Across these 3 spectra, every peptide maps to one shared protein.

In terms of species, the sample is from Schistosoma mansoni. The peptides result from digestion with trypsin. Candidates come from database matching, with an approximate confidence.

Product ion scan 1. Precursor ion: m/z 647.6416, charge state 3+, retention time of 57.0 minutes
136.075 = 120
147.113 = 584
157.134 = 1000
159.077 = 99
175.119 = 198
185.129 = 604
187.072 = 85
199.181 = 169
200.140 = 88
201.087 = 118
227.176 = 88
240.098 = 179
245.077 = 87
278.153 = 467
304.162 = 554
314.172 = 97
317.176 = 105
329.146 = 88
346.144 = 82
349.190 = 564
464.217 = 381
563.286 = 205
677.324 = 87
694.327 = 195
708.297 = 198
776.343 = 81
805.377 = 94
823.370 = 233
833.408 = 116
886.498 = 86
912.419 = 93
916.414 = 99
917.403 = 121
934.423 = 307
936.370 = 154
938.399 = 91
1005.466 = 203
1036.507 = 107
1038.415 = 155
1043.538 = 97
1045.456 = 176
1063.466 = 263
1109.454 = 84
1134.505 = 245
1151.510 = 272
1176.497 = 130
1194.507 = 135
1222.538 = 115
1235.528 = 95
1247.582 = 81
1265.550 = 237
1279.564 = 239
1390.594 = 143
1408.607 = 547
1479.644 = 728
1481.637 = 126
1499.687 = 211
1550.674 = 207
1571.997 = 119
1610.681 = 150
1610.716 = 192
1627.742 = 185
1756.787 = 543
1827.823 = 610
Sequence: LAEQLERYDEMVDAMK, probability 0.99
Fragment matches: 147.113 y1, 278.153 y2, 349.190 y3, 464.217 y4, 563.286 y5, 694.327 y6, 823.370 y7, 938.399 y8, 1499.687 y12, 1627.742 y13, 1756.787 y14, 1827.823 y15, 185.129 b2, 314.172 b3, 1247.582 b10, 1610.716 y13-NH3, 805.377 y13-H2O 2+, 157.134 a2, 159.077 internal-DA-CO, 187.072 internal-DA, 201.087 internal-AE, 245.077 internal-DE, 329.146 internal-AEQ, 346.144 internal-MVD, 136.075 immonium Y

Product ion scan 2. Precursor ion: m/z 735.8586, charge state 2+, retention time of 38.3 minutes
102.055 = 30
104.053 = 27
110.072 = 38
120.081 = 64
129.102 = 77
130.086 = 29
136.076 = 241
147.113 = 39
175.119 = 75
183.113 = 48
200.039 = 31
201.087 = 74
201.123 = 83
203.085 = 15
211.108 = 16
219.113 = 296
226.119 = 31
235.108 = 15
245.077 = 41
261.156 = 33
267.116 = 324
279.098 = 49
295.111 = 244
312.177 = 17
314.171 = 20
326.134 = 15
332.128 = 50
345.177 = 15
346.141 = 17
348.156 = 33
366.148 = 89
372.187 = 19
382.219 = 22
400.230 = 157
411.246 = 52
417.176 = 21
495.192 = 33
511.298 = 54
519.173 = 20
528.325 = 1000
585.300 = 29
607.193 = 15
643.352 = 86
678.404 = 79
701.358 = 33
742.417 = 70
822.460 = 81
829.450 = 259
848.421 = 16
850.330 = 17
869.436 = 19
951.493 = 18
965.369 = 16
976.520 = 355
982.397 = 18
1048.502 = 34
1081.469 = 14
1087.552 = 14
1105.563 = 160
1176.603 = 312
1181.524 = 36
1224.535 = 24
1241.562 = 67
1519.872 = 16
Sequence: YMAEFSVDPQRK, probability 0.99
Fragment matches: 147.113 y1, 528.325 y4, 643.352 y5, 742.417 y6, 829.450 y7, 976.520 y8, 1105.563 y9, 1176.603 y10, 295.111 b2, 366.148 b3, 495.192 b4, 129.102 y1-H2O, 130.086 y1-NH3, 511.298 y4-NH3, 1087.552 y9-H2O, 267.116 a2, 201.087 internal-AE, 203.085 internal-MA, 226.119 internal-PQ, 235.108 internal-FS, 332.128 internal-MAE, 348.156 internal-AEF, 382.219 internal-PQR, 102.055 immonium E, 104.053 immonium M, 120.081 immonium F, 136.076 immonium Y

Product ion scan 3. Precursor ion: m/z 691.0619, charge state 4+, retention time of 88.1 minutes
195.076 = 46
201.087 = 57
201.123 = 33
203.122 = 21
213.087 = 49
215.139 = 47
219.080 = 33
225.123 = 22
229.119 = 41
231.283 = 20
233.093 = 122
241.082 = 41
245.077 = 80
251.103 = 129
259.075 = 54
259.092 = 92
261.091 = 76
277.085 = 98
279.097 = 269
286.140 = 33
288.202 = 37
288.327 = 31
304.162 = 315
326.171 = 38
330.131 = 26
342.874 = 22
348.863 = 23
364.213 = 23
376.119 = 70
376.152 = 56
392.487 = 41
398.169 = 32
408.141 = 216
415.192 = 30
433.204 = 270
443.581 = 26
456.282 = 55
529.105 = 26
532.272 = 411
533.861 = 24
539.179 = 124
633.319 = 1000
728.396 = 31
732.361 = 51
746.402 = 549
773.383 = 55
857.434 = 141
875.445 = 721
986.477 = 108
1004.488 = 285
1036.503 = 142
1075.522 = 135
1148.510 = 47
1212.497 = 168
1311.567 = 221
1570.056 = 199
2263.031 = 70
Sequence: YDEMVDAMKEVVEM(+15.99)AEELTVEER, probability 0.95
Fragment matches: 304.162 y2, 433.204 y3, 532.272 y4, 633.319 y5, 746.402 y6, 875.445 y7, 1004.488 y8, 1075.522 y9, 279.097 b2, 408.141 b3, 539.179 b4, 1212.497 b10, 1311.567 b11, 415.192 y3-H2O, 728.396 y6-H2O, 857.434 y7-H2O, 986.477 y8-H2O, 251.103 a2, 201.087 internal-AE, 201.123 internal-TV, 215.139 internal-LT, 219.080 internal-M(+15.99)A, 229.119 internal-EV, 233.093 internal-EM-CO, 241.082 internal-EE-H2O, 245.077 internal-DE, 259.075 internal-EM(+15.99)-H2O, 259.092 internal-EE, 261.091 internal-EM, 277.085 internal-EM(+15.99), 286.140 internal-VDA, 330.131 internal-AEE, 376.119 internal-DEM, 376.152 internal-VEM(+15.99), 456.282 internal-KEVV

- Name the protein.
  14-3-3 epsilon (Q9U491).

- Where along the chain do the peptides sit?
  LAEQLERYDEMVDAMK (13-28), YDEMVDAMKEVVEMAEELTVEER (20-42), YMAEFSVDPQRK (131-142).

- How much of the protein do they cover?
  They account for 42 of the protein's 249 residues (17%).